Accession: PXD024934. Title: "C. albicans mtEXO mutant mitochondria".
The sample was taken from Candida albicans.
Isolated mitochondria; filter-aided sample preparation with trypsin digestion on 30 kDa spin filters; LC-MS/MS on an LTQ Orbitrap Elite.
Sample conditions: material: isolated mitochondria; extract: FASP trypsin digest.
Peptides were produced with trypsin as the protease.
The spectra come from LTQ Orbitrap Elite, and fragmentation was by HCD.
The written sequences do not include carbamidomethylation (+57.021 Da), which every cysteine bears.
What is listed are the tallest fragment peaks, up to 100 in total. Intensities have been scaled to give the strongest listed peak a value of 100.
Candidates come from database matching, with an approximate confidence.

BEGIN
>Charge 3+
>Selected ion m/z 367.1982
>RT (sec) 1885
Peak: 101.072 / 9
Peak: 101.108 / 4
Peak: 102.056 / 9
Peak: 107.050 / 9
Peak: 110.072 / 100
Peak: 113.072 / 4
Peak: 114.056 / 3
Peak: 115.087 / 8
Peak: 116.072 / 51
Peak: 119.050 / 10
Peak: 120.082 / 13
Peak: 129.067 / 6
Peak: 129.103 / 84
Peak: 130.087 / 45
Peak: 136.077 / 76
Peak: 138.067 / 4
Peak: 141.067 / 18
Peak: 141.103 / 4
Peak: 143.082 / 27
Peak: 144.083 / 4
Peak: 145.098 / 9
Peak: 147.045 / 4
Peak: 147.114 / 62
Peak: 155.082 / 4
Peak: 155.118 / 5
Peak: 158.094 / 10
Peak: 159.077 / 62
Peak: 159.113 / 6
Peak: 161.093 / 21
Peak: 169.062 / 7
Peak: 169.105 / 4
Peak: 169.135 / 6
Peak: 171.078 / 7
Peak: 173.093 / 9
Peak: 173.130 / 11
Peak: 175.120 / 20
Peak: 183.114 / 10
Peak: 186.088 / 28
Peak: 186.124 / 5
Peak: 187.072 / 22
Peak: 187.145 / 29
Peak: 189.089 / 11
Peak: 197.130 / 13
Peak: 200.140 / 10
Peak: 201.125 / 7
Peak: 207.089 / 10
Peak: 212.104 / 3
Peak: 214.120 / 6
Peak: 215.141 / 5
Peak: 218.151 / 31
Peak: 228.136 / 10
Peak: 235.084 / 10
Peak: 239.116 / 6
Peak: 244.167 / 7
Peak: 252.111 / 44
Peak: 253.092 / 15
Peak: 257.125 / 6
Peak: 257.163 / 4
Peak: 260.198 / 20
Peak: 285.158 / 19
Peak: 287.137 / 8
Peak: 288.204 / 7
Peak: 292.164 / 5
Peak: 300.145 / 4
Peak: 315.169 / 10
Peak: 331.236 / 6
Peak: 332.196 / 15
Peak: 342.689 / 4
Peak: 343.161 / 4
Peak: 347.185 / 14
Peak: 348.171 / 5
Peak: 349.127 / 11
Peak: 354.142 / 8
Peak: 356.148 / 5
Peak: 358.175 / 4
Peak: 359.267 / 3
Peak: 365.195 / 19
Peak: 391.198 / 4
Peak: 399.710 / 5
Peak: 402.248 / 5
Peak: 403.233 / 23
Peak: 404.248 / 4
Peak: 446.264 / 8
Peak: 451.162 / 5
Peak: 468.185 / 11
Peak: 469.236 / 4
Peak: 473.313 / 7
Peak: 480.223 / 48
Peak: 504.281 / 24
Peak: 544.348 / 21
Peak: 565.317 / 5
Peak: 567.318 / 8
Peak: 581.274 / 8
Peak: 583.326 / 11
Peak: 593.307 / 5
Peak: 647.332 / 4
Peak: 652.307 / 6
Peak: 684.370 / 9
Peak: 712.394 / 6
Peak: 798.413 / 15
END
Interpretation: STINTHDLAK
Certainty: very high, 99%
Mods: none
Molecular formula: C46H78N14O17
Precursor error: +5.3 ppm
Bond coverage: 8 of 9
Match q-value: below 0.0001
Species: Candida albicans
Precursor neutral mass: 1098.573 Da
Order taken from the database: S1-T2
Ions assigned: 147.11 -> y1, 218.15 -> y2, 331.24 -> y3, 446.26 -> y4, 583.33 -> y5, 292.16 -> y5^2, 684.37 -> y6, 342.69 -> y6^2, 798.41 -> y7, 399.71 -> y7^2, 189.09 -> b2, 129.10 -> y1-H2O, 130.09 -> y1-NH3, 200.14 -> y2-H2O, 201.13 -> y2-NH3, 565.32 -> y5-H2O, 391.20 -> y7-NH3^2, 171.08 -> b2-H2O, 161.09 -> a2, 354.14 -> THD internal, 468.19 -> NTHD internal, 101.11 -> imm(K), 110.07 -> imm(H)
Likely co-fragmented peptide: HNIDITANAK (3+, m/z 366.20): 252.11 -> b2, 332.20 -> y3, 365.20 -> b3, 403.23 -> y4, 480.22 -> b4, 504.28 -> y5, 593.31 -> b5